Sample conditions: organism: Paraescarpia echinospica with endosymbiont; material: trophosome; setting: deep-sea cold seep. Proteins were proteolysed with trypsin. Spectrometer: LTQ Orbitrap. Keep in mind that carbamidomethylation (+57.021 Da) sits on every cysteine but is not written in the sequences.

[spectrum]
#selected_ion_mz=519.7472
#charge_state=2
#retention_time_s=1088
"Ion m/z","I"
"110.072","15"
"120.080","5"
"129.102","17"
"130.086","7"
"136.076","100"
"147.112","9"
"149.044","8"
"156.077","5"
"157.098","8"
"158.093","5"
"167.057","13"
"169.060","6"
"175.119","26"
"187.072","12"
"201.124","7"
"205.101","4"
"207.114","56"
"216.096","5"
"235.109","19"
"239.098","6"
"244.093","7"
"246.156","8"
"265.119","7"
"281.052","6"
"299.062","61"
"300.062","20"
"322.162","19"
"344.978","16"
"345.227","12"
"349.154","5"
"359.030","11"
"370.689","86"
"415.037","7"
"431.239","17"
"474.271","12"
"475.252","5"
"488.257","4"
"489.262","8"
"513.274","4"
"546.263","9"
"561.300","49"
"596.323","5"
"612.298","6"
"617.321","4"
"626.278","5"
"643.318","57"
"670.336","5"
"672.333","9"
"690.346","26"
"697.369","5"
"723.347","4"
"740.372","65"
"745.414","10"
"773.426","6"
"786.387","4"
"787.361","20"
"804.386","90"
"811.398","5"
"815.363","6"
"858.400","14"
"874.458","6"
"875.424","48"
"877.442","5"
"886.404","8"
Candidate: YANESEVAR, 99%
PTMs: none; Theoretical neutral mass: 1037.4778 Da; Precursor error: +2.0 ppm; Matched intensity: 46%; Cleavages seen: 8 of 8; Precursor neutral mass: 1037.480 Da; Order not shown by the fragments: none
Fragment ions: 136.076 (Imm-Y) | 804.386 (y7+) | 207.114 (a2+) | 561.300 (y5+) | 875.424 (y8+) | 690.346 (y6+) | 175.119 (y1+) | 787.361 (y7-NH3+) | 235.109 (b2+) | 858.400 (y8-NH3+) | 474.271 (y4+) | 345.227 (y3+) | 672.333 (y6-H2O+) | 246.156 (y2+) | 244.093 (NE internal) | 349.154 (b3+) | 158.093 (y1-NH3+) | 786.387 (y7-H2O+)